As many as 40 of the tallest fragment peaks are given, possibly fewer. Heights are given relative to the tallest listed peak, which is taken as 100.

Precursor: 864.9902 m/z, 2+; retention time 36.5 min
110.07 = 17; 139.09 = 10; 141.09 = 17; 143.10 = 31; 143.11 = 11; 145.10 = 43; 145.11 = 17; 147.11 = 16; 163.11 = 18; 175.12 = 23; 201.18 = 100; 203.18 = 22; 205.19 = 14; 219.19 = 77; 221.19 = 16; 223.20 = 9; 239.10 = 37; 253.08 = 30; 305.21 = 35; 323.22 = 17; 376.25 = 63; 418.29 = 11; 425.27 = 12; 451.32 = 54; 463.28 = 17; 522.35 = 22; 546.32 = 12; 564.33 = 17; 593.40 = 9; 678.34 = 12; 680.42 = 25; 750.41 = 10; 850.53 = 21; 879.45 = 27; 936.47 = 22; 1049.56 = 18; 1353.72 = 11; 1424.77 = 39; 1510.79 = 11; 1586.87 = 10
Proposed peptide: (+304.21)-ASTWEGISAAK(+304.21), probability 0.99
Elemental formula: C63[13C]14H125N19[15N]2O23
Precursor mass error: -0.5 ppm
Intensity explained: 33%
Cleavages seen: 10 of 10
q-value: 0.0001
Species: Penaeus vannamei
Marked peaks:
110.07 = 17 (unknown); 139.09 = 10 (unknown); 141.09 = 17 (unknown); 143.10 = 31 (unknown); 143.11 = 11 (unknown); 145.10 = 43 (unknown); 145.11 = 17 (unknown); 147.11 = 16 (unknown); 163.11 = 18 (unknown); 175.12 = 23 (unknown); 201.18 = 100 (unknown); 203.18 = 22 (unknown); 205.19 = 14 (unknown); 219.19 = 77 (unknown); 221.19 = 16 (unknown); 223.20 = 9 (unknown); 239.10 = 37 (unknown); 253.08 = 30 (unknown); 305.21 = 35 (unknown); 323.22 = 17 (unknown); 376.25 = 63 (b1); 418.29 = 11 (unknown); 425.27 = 12 (unknown); 451.32 = 54 (y1); 463.28 = 17 (b2); 522.35 = 22 (y2); 546.32 = 12 (b3-H2O); 564.33 = 17 (b3); 593.40 = 9 (y3); 678.34 = 12 (unknown); 680.42 = 25 (y4); 750.41 = 10 (b4); 850.53 = 21 (y6); 879.45 = 27 (b5); 936.47 = 22 (b6); 1049.56 = 18 (b7); 1353.72 = 11 (y10); 1424.77 = 39 (unknown); 1510.79 = 11 (unknown); 1586.87 = 10 (unknown)

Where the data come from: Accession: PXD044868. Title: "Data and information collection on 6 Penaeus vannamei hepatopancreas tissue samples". Origin (species): Penaeus vannamei. Recorded for this sample: material: hepatopancreas; treatment: white spot syndrome virus infection; time: 12 h post infection. Protease used: trypsin. MS/MS acquired on Q Exactive HF.